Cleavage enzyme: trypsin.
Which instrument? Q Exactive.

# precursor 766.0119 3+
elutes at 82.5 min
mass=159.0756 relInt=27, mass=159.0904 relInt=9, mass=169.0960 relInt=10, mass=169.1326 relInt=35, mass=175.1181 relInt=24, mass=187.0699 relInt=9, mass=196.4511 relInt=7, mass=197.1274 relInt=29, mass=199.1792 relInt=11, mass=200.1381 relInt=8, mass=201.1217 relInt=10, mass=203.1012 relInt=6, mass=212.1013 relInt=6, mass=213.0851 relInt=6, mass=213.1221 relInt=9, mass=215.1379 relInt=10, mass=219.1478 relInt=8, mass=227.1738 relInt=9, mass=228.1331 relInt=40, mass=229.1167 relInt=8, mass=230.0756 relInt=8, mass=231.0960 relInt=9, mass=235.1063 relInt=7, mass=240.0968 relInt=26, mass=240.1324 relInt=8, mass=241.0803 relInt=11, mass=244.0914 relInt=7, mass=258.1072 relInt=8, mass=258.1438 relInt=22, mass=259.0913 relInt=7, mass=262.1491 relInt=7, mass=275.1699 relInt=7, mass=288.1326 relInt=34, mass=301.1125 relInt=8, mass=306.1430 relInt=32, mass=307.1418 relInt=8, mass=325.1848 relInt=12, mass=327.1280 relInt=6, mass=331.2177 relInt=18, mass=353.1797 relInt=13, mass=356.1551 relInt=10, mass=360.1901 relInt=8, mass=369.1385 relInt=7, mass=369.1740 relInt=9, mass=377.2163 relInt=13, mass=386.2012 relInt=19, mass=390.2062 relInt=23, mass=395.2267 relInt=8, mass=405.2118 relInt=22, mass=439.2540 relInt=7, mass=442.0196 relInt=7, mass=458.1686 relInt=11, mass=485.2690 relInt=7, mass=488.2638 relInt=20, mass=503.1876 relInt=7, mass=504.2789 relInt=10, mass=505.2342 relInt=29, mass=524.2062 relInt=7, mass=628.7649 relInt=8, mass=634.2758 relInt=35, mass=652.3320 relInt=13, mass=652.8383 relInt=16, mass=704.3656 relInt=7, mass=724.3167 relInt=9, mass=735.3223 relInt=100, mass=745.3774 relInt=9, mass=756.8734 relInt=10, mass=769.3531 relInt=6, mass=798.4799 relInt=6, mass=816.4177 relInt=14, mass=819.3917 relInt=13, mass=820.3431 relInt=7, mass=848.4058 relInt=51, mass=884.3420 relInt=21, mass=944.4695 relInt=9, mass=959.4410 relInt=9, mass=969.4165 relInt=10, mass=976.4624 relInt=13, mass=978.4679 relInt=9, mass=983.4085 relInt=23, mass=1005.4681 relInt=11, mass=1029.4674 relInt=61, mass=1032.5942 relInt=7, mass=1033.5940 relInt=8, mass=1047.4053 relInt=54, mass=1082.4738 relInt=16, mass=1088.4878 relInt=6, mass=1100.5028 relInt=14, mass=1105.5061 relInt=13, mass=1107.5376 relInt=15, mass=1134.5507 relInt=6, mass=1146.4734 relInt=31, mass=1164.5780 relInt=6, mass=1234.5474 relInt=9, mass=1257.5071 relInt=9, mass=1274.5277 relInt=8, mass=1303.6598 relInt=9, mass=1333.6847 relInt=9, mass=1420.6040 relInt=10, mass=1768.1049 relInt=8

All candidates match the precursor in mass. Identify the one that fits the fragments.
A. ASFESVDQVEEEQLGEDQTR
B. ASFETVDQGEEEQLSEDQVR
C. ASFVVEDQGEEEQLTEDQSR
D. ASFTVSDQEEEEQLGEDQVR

ASFVVEDQGEEEQLTEDQSR (C).

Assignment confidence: 99%
Annotated peaks:
y6: 735.3223
y7: 848.4058
y5: 634.2758
b3-H2O: 288.1326
b3: 306.1430
y4: 505.2342
b2: 159.0756
y1: 175.1181
y3: 390.2062
b4: 405.2118
a4: 377.2163
y9: 1105.5061
y8: 976.4624
y12: 1420.6040
b5: 504.2789
y8-NH3: 959.4410
y10: 1234.5474
DQG internal: 301.1125
y2: 262.1491
y9-NH3: 1088.4878